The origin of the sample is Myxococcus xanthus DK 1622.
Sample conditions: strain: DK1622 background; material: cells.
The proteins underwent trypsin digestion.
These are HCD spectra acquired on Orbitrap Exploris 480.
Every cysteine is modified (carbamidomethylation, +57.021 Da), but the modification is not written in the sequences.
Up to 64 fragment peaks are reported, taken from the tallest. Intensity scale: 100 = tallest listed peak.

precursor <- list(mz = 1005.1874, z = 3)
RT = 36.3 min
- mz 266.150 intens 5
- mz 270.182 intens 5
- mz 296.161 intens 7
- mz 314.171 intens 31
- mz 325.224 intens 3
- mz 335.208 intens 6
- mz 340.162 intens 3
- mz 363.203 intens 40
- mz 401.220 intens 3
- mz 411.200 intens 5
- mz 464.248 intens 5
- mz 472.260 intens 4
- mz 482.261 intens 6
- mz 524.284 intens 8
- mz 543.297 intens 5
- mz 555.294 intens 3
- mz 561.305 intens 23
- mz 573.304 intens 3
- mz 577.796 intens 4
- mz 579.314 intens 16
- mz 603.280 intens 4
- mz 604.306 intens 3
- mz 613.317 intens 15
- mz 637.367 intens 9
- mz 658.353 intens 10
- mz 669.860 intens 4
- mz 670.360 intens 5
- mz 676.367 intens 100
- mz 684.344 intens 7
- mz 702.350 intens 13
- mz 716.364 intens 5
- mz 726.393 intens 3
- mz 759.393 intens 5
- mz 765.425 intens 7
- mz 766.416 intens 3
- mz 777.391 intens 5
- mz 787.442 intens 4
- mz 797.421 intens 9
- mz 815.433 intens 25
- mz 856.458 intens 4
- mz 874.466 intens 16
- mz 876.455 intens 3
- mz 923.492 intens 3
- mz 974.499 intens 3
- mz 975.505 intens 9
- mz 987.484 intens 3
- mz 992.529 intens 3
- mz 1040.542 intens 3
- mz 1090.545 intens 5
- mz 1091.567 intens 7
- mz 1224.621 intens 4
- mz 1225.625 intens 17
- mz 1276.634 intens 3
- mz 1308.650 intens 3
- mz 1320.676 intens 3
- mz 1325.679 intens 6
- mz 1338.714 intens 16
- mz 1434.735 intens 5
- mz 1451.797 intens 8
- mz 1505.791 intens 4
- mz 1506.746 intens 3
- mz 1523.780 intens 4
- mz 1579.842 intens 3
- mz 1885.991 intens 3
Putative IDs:
  VLGMATELPQNAIIQGTSVDTPTPPPAPTP	very strong, 99%
Formula: C133H217N33O44S
Error: -2.5 ppm
Explained intensity: 78%
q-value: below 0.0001
From protein: Biopolymer transport protein, ExbD/TolR family (MXAN_1446, Q1DCC0)
Precursor neutral mass: 3012.540 Da
Ion assignments: 314.171 is y(3) | 482.261 is y(5) | 579.314 is y(6) | 676.367 is y(7) | 874.466 is y(9) | 975.505 is y(10) | 1090.545 is y(11) | 1276.634 is y(13) | 270.182 is b(3) | 401.220 is b(4) | 472.260 is b(5) | 573.304 is b(6) | 702.350 is b(7) | 815.433 is b(8) | 1040.542 is b(10) | 1225.625 is b(12) | 1338.714 is b(13) | 1451.797 is b(14) | 1579.842 is b(15) | 296.161 is y(3)-H2O | 464.248 is y(5)-H2O | 561.305 is y(6)-H2O | 658.353 is y(7)-H2O | 759.393 is y(8)-H2O | 856.458 is y(9)-H2O | 555.294 is b(6)-H2O | 684.344 is b(7)-H2O | 797.421 is b(8)-H2O | 787.442 is a(8) | 266.150 is internal-PPA | 340.162 is internal-PQN | 363.203 is internal-PPPA | 411.200 is internal-PQNA | 524.284 is internal-PQNAI | 637.367 is internal-PQNAII